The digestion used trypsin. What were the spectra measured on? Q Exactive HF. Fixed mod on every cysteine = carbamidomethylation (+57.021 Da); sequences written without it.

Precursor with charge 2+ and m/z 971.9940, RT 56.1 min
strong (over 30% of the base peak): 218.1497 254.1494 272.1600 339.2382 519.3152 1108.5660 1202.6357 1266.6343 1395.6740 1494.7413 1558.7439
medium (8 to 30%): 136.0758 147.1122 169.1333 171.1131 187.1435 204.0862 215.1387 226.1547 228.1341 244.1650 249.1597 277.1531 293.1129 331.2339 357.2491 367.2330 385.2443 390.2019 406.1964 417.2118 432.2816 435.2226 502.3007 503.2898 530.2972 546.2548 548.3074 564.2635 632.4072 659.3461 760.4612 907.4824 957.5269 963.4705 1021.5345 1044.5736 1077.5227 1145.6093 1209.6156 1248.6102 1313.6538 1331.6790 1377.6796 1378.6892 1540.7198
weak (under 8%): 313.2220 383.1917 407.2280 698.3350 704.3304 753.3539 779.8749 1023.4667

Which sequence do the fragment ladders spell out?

With m/z 971.9940 and charge 2+, the precursor has a neutral mass of 1941.973 Da.

y ions: C-terminus first, starting mass water plus a proton (19.018):
y1 147.1122: +128.0944 = K
y2 218.1497: +71.0375 = A
y3 331.2339: +113.0842 = L/I
y4 432.2816: +101.0477 = T
y5 519.3152: +87.0336 = S
y7 760.4612: +241.1460 = a gap consistent with L/I + Q
y8 907.4824: +147.0212 = M(+15.99)
y9 1021.5345: +114.0521 = N
y10 1108.5660: +87.0315 = S
y11 1209.6156: +101.0496 = T
y12 1266.6343: +57.0187 = G
y13 1395.6740: +129.0397 = E
y14 1558.7439: +163.0699 = Y
Step from the last y ion to MH+: 384.24 = an unassigned stretch

Beginning at a proton (1.007), read the b ions from the N-terminus:
b2 171.1131: +170.1058 = a gap consistent with A + V, or G + L/I
b3 272.1600: +101.0469 = T
b4 385.2443: +113.0843 = L/I
b5 548.3074: +163.0631 = Y

Combined: [170.1058 Da]TLYEGTSNM[Oxidation][241.1460 Da]STLAK. These steps give only the mass of each gap. Each L may be isoleucine.

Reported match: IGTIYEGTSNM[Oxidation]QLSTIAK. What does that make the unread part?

Gap 170.1058 -> IG (170.106)
Gap 241.1460 -> QL (241.143)
Total: 1941.972 Da calculated, 1941.973 Da from the precursor.

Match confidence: very high
What each peak is: 136.0758 -> immonium Y, 147.1122 -> y1, 171.1131 -> b2, 187.1435 -> internal TI-CO, 215.1387 -> internal TI, 218.1497 -> y2, 244.1650 -> a3, 249.1597 -> internal IY-CO, 254.1494 -> b3-H2O, 272.1600 -> b3, 277.1531 -> internal IY, 293.1129 -> internal YE, 313.2220 -> y3-H2O, 331.2339 -> y3, 357.2491 -> a4, 367.2330 -> b4-H2O, 385.2443 -> b4, 406.1964 -> internal IYE, 432.2816 -> y4, 435.2226 -> internal GTIY, 519.3152 -> y5, 530.2972 -> b5-H2O, 548.3074 -> b5, 659.3461 -> b6-H2O, 760.4612 -> y7, 779.8749 -> y14^2, 907.4824 -> y8, 963.4705 -> parent-NH3^2, 1021.5345 -> y9, 1044.5736 -> y10-CH4SO, 1108.5660 -> y10, 1145.6093 -> y11-CH4SO, 1202.6357 -> y12-CH4SO, 1209.6156 -> y11, 1266.6343 -> y12, 1331.6790 -> y13-CH4SO, 1377.6796 -> y13-H2O, 1378.6892 -> y13-H2O isotope, 1395.6740 -> y13, 1494.7413 -> y14-CH4SO, 1540.7198 -> y14-H2O, 1558.7439 -> y14